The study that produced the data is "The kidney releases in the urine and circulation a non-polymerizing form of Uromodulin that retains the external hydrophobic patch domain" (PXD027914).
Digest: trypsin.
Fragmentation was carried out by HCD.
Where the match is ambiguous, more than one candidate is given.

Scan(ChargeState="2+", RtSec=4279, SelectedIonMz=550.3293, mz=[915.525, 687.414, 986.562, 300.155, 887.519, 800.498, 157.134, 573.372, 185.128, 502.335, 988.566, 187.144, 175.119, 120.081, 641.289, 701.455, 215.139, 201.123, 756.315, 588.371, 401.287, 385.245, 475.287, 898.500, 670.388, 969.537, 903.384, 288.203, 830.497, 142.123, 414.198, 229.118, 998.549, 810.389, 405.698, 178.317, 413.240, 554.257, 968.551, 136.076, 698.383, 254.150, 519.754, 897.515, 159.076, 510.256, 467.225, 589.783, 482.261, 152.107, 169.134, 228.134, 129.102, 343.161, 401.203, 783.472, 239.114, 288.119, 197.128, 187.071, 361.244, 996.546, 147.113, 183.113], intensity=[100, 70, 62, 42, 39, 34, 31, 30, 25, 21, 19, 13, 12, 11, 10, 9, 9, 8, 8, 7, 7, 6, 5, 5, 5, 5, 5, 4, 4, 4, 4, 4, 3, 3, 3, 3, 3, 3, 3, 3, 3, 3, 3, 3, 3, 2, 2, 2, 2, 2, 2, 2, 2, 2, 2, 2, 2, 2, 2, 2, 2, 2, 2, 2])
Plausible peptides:
#1 IADLNATLIR (0.99)
Monoisotopic mass: 1098.6397 Da | Precursor mass error: +3.9 ppm | Intensity explained: 75% | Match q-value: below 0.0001 | Neutral mass: 1098.644 Da | Order not fixed by the main ion series: none
Peak annotations:
a2	157.13
int AD-28	159.08
y1	175.12
b2	185.13
int AD	187.07
int TL-28	187.14
int TL-18	197.13
int DL-28	201.12
int TL	215.14
int LN	228.13
int DL	229.12
y2	288.20
b3	300.16
int DLN	343.16
a4	385.25
y3	401.29
b4	413.24
int ADLN	414.20
y4	502.34
b5-17	510.26
y5	573.37
y6-17	670.39
y6	687.41
y7-17	783.47
y7	800.50
y8-18	897.52
y8-17	898.50
y8	915.53
y9-18	968.55
y9-17	969.54
y9	986.56